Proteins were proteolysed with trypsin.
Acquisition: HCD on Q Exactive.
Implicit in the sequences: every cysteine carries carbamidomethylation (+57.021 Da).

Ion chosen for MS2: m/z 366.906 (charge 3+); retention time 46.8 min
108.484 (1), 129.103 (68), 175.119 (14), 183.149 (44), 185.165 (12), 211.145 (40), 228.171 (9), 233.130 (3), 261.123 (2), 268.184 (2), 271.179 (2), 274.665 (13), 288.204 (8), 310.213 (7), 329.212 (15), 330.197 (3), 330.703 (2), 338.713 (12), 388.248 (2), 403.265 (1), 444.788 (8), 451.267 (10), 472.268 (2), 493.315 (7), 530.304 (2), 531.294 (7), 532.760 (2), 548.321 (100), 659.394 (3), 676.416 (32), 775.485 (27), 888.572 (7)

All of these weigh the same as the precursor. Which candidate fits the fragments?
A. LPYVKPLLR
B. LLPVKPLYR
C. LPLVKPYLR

Option C. Match counts for b and y ions: 6 for A, 9 for B and 13 for C.

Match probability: 99%
Peak assignments: y1 = 175.119, a2 = 183.149, b2 = 211.145, int(VK) = 228.171, int(PY-CO) = 233.130, int(PY) = 261.123, y2-NH3 = 271.179, y4++ = 274.665, y2 = 288.204, int(PLV) = 310.213, y8+++ = 329.212, y5-NH3++ = 330.197, y5++ = 338.713, y6++ = 388.248, y7++ = 444.788, y3 = 451.267, y8++ = 493.315, y4-NH3 = 531.294, y4 = 548.321, y5-NH3 = 659.394, y5 = 676.416, y6 = 775.485, y7 = 888.572